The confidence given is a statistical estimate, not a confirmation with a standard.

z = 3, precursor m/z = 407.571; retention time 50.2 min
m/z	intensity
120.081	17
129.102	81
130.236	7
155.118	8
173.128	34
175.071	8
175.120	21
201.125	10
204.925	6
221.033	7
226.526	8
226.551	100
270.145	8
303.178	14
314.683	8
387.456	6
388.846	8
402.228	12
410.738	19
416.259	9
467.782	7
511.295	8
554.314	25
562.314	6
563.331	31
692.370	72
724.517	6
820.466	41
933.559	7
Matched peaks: 120.081 [imm F] | 173.128 [a2] | 175.071 [SS internal] | 175.120 [y1] | 201.125 [b2] | 270.145 [b3-H2O] | 303.178 [y2] | 402.228 [y6-NH3++] | 410.738 [y6++] | 416.259 [y3] | 554.314 [y9++] | 563.331 [y4] | 692.370 [y5] | 820.466 [y6] | 933.559 [y7]
Call: LSSLKEFLQR - high, 99%
PTMs: none; Elemental formula: C55H93N15O16; Cleavages seen: 9 of 9; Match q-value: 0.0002; Observed mass: 1219.691 Da; Residues whose order the peaks leave open: none

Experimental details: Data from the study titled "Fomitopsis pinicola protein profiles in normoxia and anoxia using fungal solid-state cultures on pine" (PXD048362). Species of origin: Fomitopsis pinicola. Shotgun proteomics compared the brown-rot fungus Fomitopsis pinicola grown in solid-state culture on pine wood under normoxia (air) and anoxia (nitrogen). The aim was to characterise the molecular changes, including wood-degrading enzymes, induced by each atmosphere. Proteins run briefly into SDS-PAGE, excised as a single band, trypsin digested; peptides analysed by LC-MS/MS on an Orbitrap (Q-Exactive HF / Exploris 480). Cleaved with trypsin. Which instrument? Orbitrap Exploris 480.